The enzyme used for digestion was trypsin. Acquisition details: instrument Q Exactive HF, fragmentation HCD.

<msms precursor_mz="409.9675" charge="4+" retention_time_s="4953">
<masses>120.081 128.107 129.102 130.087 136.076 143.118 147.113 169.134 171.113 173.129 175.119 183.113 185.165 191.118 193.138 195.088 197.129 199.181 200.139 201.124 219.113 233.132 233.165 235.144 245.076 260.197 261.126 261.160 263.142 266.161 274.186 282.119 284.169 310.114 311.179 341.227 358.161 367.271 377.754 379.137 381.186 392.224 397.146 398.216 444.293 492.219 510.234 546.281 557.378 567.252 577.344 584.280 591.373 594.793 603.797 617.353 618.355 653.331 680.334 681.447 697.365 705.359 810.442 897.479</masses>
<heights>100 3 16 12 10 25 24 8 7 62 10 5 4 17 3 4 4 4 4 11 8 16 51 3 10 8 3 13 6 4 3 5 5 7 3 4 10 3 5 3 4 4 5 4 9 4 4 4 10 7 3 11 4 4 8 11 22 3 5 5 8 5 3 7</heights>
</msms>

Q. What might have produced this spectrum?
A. IFAVN(+0.98)GHSIIGENHK (confidence 0.98)

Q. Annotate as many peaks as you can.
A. 120.081 imm F; 129.102 y1-H2O; 130.087 y1-NH3; 143.118 internal-AV-CO; 147.113 y1; 171.113 internal-AV; 173.129 internal-SI-CO; 183.113 internal-SI-H2O; 191.118 internal-FA-CO; 195.088 internal-GH; 201.124 internal-SI; 219.113 internal-FA; 233.165 a2; 261.160 b2; 266.161 y2-H2O; 282.119 internal-GHS; 284.169 y2; 310.114 internal-N(+0.98)GH; 381.186 y3-NH3; 397.146 internal-N(+0.98)GHS; 398.216 y3; 510.234 y4-NH3; 546.281 y10^2+; 567.252 y5-NH3; 584.280 y5; 594.793 y11-H2O^2+; 603.797 y11^2+; 653.331 y12^2+; 680.334 y6-NH3; 697.365 y6; 810.442 y7; 897.479 y8

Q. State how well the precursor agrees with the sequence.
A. That is an error of +2.4 ppm, since the calculated m/z is 409.9665.

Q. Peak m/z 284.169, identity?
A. At m/z 284.169: y2, corresponding to the last 2 residues (HK), charge 1+.

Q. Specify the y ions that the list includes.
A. y1, y2, y3, y5, y6, y7, y8, y10, y11 and y12.

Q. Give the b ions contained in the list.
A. b2.